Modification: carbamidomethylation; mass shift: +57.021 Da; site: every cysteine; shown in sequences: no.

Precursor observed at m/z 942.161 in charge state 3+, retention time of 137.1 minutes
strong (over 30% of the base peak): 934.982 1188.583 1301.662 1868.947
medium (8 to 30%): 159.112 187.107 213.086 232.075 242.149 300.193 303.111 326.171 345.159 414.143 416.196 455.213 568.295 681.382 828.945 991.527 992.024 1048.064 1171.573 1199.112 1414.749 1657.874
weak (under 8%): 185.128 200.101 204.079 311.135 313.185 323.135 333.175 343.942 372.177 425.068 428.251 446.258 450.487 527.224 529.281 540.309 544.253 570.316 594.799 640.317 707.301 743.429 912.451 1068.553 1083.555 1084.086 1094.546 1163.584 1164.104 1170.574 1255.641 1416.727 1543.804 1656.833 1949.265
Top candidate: SVIQACALLPDLEILPSGDRTEIGEK
Estimated probability: 0.99
PTMs: only the fixed ones
Elemental formula: C122H206N32O42S
Calculated mass: 2823.4688 Da
Cleavages seen: 14 of 25
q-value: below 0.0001
Precursor neutral mass: 2823.461 Da
Order not fixed by the main ion series: S1-V2, C6-A7, P10-D11, P16-E22, G24-K26
Marked peaks: 1188.58 [y11]; 934.98 [y17(2+)]; 1868.95 [y17]; 1301.66 [y12]; 159.11 [a2]; 242.15 [internal IQ]; 345.16 [internal CAL]; 568.30 [internal PDLEI]; 455.21 [internal PDLE]; 187.11 [b2]; 232.08 [internal AC]; 1414.75 [y13]; 681.38 [internal PDLEIL]; 303.11 [internal ACA]; 416.20 [internal ACAL]; 1048.06 [y19(2+)]; 1199.11 [y22(2+)]; 213.09 [internal PD]; 300.19 [b3]; 828.95 [y15(2+)]; 326.17 [internal LPD]; 991.53 [y18(2+)]; 1171.57 [y11-NH3]; 594.80 [y11(2+)]; 1543.80 [y14]; 428.25 [b4]; 200.10 [internal QA]; 185.13 [internal AL]; 446.26 [y4]; 1163.58 [y21(2+)]; 204.08 [internal AC-CO]; 333.18 [y3]; 1170.57 [y11-H2O]; 313.19 [internal IQA]

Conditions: The origin of the sample is Homo sapiens. Sample details: material: retinal pigment epithelium, organelle-enriched fraction; clinical group: early AMD (Minnesota Grading System stage 2). The protease here was trypsin. Instrument used: Orbitrap Fusion Lumos.